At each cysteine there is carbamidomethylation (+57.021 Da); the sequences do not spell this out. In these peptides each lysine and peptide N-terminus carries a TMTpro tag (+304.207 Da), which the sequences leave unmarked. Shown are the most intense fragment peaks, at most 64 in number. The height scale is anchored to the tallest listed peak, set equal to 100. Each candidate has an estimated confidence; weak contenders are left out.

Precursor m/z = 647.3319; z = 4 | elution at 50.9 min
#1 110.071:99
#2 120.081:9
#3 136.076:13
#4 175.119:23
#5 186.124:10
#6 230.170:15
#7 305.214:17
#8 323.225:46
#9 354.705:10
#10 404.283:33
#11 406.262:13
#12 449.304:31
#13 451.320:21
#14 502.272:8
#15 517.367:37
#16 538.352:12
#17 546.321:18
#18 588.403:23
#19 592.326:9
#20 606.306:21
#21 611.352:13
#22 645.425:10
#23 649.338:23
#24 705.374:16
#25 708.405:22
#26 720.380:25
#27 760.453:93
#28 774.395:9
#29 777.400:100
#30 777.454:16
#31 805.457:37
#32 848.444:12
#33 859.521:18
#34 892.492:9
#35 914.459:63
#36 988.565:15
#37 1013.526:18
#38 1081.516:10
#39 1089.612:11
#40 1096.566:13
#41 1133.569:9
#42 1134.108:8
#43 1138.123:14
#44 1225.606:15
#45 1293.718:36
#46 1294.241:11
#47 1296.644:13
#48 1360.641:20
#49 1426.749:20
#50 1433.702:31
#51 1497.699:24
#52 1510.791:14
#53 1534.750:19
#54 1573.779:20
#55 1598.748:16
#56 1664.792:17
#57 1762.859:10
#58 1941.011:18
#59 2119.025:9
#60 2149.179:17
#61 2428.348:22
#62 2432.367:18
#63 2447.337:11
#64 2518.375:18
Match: VLAGDVETHAEM[+15.9949]VHGAFQAQR
Probability: 99%
Could also be: nothing close
Molecular formula: C105[13C]7H177N31[15N]2O35S; Mass error: +0.1 ppm; Intensity explained: 60%; Bonds covered: 17 of 20; Protein match: Adenylyl cyclase-associated protein 2 (Cap2, P52481); Organism: Rattus norvegicus; Measured neutral mass: 2585.298 Da; Order taken from the database: A10-E11, Q18-Q20
Assignments: H immonium 110.071, F immonium 120.081, y(1) 175.119, whole tag 305.214, b(1) 404.283, y(4) 502.272, b(2) 517.367, b(3) 588.403, b(4) 645.425, y(5) 649.338, y(6) 720.380, b(5) 760.453, y(7) 777.400, b(6) 859.521, y(8) 914.459, b(7) 988.565, y(9) 1013.526, b(8) 1089.612, y(10)-CH4SO 1096.566, b(19)-H2O 2+ 1133.569, y(11)-CH4SO 1225.606, y(12)-CH4SO 1296.644, y(12) 1360.641, b(11) 1426.749, y(13)-CH4SO 1433.702, y(13) 1497.699, y(14)-CH4SO 1534.750, b(12) 1573.779, y(14) 1598.748, y(16)-CH4SO 1762.859, y(20)-CH4SO 2119.025

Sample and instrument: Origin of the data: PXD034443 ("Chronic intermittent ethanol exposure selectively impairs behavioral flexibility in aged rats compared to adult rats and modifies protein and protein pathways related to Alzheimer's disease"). Sample: Rattus norvegicus. The sample: material: hippocampus; time: aged (70 weeks old at start); tmt mix: ethanol gavage and water gavage rats; fraction: 23. The peptides result from digestion with trypsin. The mass spectrometer was Q Exactive HF.